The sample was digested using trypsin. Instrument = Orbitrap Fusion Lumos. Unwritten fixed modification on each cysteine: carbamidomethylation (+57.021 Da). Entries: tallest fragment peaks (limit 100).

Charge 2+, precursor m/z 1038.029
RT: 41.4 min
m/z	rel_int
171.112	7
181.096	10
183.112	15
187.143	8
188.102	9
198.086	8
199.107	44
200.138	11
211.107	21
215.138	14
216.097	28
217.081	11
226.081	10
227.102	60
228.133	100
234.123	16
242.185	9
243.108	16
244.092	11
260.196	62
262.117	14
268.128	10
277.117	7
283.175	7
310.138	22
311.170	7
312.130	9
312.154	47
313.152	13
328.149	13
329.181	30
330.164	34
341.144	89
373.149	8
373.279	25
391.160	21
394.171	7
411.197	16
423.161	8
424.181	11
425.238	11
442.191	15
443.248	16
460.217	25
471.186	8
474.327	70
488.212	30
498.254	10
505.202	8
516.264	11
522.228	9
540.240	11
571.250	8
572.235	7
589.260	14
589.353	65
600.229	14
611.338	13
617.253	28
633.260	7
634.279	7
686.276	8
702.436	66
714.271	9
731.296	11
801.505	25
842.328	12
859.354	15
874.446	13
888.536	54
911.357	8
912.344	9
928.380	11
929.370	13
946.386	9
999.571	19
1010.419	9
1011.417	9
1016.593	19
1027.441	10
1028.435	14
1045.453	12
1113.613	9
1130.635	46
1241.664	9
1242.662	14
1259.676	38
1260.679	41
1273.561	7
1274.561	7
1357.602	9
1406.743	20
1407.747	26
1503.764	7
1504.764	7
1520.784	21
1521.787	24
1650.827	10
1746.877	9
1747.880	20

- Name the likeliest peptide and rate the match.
  INTPENFENQSVIDTLLK - 99%

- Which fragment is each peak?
  260.196 y2+, 373.279 y3+, 474.327 y4+, 589.353 y5+, 702.436 y6+, 801.505 y7+, 888.536 y8+, 1016.593 y9+, 1130.635 y10+, 1259.676 y11+, 1406.743 y12+, 1520.784 y13+, 1746.877 y15+, 228.133 b2+, 329.181 b3+, 1274.561 b11+, 242.185 y2-H2O+, 999.571 y9-NH3+, 1113.613 y10-NH3+, 1241.664 y11-H2O+, 1242.662 y11-NH3+, 1503.764 y13-NH3+, 211.107 b2-NH3+, 311.170 b3-H2O+, 312.154 b3-NH3+, 200.138 a2+, 171.112 internal TP-CO, 181.096 internal TP-H2O, 187.143 internal TL-CO, 188.102 internal NT-CO, 198.086 internal NT-H2O, 199.107 internal TP, 215.138 internal TL, 216.097 internal NT, 217.081 internal DT, 226.081 internal EN-H2O, 227.102 internal PE, 234.123 internal NF-CO, 243.108 internal NQ, 244.092 internal EN, 262.117 internal NF, 277.117 internal FE, 310.138 internal TPE-H2O, 328.149 internal TPE, 330.164 internal IDT, 341.144 internal PEN, 373.149 internal ENF-H2O, 391.160 internal ENF, 442.191 internal NTPE, 443.248 internal IDTL, 488.212 internal PENF, 505.202 internal NFEN, 617.253 internal PENFE, 731.296 internal PENFEN, 1260.679 y11+ iso1, 1407.747 y12+ iso1, 1504.764 y13-NH3+ iso1, 1521.787 y13+ iso1

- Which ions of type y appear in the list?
  y2, y3, y4, y5, y6, y7, y8, y9, y10, y11, y12, y13 and y15.

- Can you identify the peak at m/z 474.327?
  m/z 474.327 is identified as y4+, representing the last 4 residues (TLLK), charge 1+.

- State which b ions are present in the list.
  b2, b3 and b11.

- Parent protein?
  N-acetyltransferase domain-containing protein (Fjoh_0103, A5FNS4), residues 46 to 63.